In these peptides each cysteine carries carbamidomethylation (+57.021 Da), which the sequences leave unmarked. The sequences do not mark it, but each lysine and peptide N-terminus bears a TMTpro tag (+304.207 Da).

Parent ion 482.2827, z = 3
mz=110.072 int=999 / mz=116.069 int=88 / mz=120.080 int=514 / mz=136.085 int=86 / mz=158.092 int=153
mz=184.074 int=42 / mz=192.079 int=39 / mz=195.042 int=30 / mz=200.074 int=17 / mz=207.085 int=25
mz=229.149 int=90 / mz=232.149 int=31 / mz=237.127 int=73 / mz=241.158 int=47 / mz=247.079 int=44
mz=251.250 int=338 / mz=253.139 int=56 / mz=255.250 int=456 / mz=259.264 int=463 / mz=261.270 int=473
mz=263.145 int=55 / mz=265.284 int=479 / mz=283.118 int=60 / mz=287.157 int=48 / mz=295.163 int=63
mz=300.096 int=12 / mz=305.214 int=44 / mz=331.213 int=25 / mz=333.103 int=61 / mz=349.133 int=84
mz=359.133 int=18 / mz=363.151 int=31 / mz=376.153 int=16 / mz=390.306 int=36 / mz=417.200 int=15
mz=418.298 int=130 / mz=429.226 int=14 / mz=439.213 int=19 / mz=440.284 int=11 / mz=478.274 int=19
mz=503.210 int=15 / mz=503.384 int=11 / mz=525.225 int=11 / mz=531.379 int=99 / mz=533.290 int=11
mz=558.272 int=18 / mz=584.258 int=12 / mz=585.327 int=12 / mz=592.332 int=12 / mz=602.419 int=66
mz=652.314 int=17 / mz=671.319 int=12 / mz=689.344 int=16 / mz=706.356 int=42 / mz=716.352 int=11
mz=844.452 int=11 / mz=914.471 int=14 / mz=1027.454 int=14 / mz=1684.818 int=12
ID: ILAHNNFVGR 99%
PTMs: only the fixed ones; Formula: C59[13C]7H106N18[15N]2O16; Precursor mass error: -0.6 ppm; Order not shown by the fragments: V8-R10
Fragment assignments: H immonium (110.072), F immonium (120.080), y1-17 (158.092), tag ion (305.214), y3 (331.213), a1 (390.306), b1 (418.298), y4 (478.274), a2 (503.384), b2 (531.379), y5 (592.332), b3 (602.419), y6-17 (689.344), y6 (706.356), y8 (914.471)

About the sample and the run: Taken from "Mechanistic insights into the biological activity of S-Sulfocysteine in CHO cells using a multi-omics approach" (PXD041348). Sample species: Cricetulus griseus. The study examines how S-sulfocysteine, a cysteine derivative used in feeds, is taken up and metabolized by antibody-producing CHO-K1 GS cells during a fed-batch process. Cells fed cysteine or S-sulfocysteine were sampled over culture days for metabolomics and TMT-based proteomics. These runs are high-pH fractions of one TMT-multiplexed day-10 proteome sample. Recorded for this sample: run type: fraction series; strain: CHO-K1 GS; material: cells; extract: tryptic peptides, high pH reversed-phase fraction; fraction: fraction 4. Proteolytic enzyme: trypsin. Source instrument: timsTOF Pro.